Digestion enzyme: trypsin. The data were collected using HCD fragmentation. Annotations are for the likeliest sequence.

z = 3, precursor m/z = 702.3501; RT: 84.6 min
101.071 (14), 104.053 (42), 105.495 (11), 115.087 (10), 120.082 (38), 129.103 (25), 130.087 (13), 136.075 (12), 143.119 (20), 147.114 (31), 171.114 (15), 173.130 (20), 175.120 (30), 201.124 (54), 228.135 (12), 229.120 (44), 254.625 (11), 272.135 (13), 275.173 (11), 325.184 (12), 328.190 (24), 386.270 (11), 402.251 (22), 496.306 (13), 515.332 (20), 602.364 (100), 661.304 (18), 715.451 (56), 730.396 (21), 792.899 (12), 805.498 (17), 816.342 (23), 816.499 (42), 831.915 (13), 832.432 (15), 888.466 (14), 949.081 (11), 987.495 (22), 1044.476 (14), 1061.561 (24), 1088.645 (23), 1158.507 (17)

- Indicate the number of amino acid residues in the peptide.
  Length: 18 residues.

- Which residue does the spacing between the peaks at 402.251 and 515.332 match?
  The interval measures 113.081 and matches leucine or isoleucine (L/I), residue mass 113.084.

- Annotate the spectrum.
  y1 +R = 175.120, y3 +IN = 402.251, y4 +L = 515.332, y5 +S = 602.364, y6 +L = 715.451, y7 +T = 816.499, b7 = 816.342, b10 +LDN = 1158.507, y2-17 = 272.135, internal LS-28 = 173.130, internal LS = 201.124, internal IN = 228.135, internal LD = 229.120, imm(M) = 104.053

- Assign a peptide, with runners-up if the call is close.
  * VPMTEEELDNMTLSLINR [0.99]

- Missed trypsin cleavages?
  None present.